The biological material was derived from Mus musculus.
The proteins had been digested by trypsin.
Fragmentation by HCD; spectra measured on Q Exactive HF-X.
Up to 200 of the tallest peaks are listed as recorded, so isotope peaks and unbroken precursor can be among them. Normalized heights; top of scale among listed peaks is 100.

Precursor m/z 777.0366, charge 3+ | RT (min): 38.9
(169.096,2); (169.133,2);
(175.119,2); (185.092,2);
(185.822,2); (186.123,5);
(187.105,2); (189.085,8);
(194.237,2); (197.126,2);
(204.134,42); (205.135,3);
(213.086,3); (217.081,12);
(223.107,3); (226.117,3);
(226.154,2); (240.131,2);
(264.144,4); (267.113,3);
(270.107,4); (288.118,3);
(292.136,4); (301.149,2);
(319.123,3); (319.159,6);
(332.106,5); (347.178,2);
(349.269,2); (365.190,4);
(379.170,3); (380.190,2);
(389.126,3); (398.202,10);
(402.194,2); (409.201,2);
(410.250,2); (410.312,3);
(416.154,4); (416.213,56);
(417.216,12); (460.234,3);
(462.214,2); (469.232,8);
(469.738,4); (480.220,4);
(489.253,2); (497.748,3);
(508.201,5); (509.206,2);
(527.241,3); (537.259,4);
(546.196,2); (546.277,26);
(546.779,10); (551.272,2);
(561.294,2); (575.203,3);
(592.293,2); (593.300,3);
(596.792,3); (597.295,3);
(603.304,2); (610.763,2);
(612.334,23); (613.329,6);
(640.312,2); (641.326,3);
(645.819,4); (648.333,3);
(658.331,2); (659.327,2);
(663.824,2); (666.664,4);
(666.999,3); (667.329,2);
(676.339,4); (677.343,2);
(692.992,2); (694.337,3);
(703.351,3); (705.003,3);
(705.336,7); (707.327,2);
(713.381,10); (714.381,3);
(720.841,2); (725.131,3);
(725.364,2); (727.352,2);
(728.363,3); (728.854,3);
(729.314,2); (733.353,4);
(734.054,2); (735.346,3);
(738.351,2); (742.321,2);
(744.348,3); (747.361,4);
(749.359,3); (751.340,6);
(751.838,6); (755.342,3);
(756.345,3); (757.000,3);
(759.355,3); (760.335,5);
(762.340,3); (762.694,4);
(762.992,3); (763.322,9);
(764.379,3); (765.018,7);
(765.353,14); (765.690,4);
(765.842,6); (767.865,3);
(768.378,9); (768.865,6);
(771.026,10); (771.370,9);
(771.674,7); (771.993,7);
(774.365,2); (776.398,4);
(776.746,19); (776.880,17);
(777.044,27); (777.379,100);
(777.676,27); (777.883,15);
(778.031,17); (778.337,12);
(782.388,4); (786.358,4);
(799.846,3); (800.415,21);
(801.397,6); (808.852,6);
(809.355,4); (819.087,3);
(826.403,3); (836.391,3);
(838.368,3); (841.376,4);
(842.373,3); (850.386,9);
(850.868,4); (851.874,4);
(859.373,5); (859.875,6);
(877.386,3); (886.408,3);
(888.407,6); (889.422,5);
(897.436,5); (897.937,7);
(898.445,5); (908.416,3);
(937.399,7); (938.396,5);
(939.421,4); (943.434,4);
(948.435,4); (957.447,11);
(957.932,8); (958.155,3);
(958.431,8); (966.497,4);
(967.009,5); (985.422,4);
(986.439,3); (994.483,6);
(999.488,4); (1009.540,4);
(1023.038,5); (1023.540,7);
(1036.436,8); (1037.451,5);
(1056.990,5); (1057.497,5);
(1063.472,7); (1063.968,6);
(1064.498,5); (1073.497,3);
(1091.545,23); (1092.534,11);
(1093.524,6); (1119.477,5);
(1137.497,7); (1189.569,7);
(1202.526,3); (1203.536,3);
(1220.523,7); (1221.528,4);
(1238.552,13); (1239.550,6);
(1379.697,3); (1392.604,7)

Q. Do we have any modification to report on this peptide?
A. No, there is none to report.

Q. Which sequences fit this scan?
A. SEDGFGTKDVTTPGHSTPVPDGK - 0.99

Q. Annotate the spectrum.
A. internal PV-28 (169.13); internal PD-28 (185.09); y2-18 (186.12); y2-17 (187.11); a2 (189.09); internal PV (197.13); y2 (204.13); y2 isotope (205.14); internal PD (213.09); b2 (217.08); internal PDG (270.11); y3-18 (301.15); y3 (319.16); b3 (332.11); internal PGHS (379.17); b4 (389.13); y4-18 (398.20); y4 (416.21); y4 isotope (417.22); y9-18^2 (460.23); y9^2 (469.23); y9^2 isotope (469.74); internal PGHST (480.22); y10^2 (497.75); y11^2 (546.28); y11^2 isotope (546.78); b6-18 (575.20); y12^2 (596.79); y12^2 isotope (597.30); b12-18^2 (610.76); y6 (612.33); y20^3 (666.66); y20^3 isotope (667.00); y20^3 2nd isotope (667.33); y7 (713.38); y7 isotope (714.38); b15-18^2 (756.35); b15^2 (765.35); precursor-18^3 (771.03); y8-18 (782.39); b16-18^2 (799.85); y8 (800.42); b16^2 (808.85); b16^2 isotope (809.36); b17-18^2 (850.39); b17-17^2 (850.87); b17^2 (859.37); b17^2 isotope (859.88); y18^2 (897.44); y18^2 isotope (897.94); y18^2 2nd isotope (898.45); b9 (937.40); b9 isotope (938.40); b19-18^2 (948.44); b19^2 (957.45); y10 (994.48); y20^2 (999.49); b10 (1036.44); y21^2 (1056.99); y21^2 isotope (1057.50); b21^2 (1063.47); b21^2 isotope (1063.97); y11 (1091.55); b11-18 (1119.48); b11 (1137.50); b12-18 (1220.52); b12-18 isotope (1221.53); b12 (1238.55); b12 isotope (1239.55); b14 (1392.60)